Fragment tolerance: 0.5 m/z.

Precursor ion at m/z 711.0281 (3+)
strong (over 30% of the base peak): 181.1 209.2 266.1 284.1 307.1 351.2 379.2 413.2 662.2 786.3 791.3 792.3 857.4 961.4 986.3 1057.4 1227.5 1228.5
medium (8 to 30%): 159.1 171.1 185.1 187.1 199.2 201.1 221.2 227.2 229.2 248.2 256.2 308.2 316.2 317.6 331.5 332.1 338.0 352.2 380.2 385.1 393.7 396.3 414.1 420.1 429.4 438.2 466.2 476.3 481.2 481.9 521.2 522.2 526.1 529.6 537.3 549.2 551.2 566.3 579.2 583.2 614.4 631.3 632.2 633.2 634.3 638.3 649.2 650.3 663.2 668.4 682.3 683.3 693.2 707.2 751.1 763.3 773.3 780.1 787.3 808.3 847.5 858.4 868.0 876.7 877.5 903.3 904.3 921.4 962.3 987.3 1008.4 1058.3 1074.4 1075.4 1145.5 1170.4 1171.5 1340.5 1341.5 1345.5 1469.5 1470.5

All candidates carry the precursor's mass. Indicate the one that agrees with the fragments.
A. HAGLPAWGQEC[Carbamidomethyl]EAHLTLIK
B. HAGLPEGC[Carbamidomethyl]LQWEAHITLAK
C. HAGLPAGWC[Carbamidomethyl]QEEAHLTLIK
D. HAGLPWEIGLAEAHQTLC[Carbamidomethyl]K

Answer: D
Matched fragment ions of the b and y series: 10 for A, 10 for B, 10 for C and 32 for D.

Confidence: very high
Fragment matches: 159.1: imm. W, 181.1: a2 or b4-H2O(2+), 209.2: b2, 266.1: b3, 307.1: y2, 379.2: b4, 380.2: b4 iso1, 393.7: y6(2+), 396.3: b7(2+), 420.1: y3, 429.4: y7(2+), 476.3: b5, 481.2: b9(2+), 521.2: y4, 614.4: y11(2+), 631.3: y5-H2O, 632.2: y5-NH3, 633.2: y5-NH3 iso1, 634.3: a6, 649.2: y5, 650.3: y5 iso1, 662.2: b6, 663.2: b6 iso1, 763.3: a7, 773.3: b7-H2O, 786.3: y6, 787.3: y6 iso1, 791.3: b7, 792.3: b7 iso1, 847.5: b16-H2O(2+), 857.4: y7, 858.4: y7 iso1, 876.7: y15(2+), 904.3: b8, 961.4: b9, 962.3: b9 iso1, 986.3: y8, 987.3: y8 iso1, 1057.4: y9, 1058.3: y9 iso1, 1074.4: b10, 1075.4: b10 iso1, 1145.5: b11, 1170.4: y10, 1171.5: y10 iso1, 1227.5: y11, 1228.5: y11 iso1, 1340.5: y12, 1341.5: y12 iso1, 1345.5: b13